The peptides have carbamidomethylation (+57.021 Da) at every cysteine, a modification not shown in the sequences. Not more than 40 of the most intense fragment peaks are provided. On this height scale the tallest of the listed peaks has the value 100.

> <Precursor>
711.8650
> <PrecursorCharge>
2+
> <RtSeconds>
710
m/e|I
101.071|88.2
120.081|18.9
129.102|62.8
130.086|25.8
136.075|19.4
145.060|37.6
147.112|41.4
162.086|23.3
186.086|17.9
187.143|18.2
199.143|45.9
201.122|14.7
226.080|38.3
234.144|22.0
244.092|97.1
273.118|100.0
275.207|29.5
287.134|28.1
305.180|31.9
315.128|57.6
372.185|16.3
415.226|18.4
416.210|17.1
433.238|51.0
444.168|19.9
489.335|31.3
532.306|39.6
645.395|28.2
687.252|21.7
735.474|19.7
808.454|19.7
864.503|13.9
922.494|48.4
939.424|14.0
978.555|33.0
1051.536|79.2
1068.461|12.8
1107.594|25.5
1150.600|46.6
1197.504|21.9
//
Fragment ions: 101.071 -> Imm-Q, 129.102 -> y1-H2O, 130.086 -> y1-NH3, 136.075 -> Imm-Y, 145.060 -> b2, 147.112 -> y1, 186.086 -> int(GQ), 226.080 -> int(EN-H2O), 234.144 -> y2, 244.092 -> int(EN), 273.118 -> b3, 287.134 -> int(QAS), 305.180 -> y3, 372.185 -> b4, 415.226 -> y4-H2O, 416.210 -> y4-NH3, 433.238 -> y4, 532.306 -> y5, 645.395 -> y6, 808.454 -> y7, 922.494 -> y8, 1051.536 -> y9, 1150.600 -> y10
Sequences that fit:
- SGQVENYLVQASK	secure
Molecular formula: C61H99N17O22 | Precursor error: +0.3 ppm | Explained intensity: 70% | Bond coverage: 11 of 12 | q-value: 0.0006 | Organism: Dictyostelium discoideum | Precursor neutral mass: 1421.715 Da

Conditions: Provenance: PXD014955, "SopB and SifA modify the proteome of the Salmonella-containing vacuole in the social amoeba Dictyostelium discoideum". Species listed for the study: Dictyostelium discoideum and Salmonella enterica subsp. enterica serovar Typhimurium str. 14028S. Sample conditions: fraction: gel slice 2. Protein cleavage by trypsin. Which instrument and fragmentation? Q Exactive and HCD.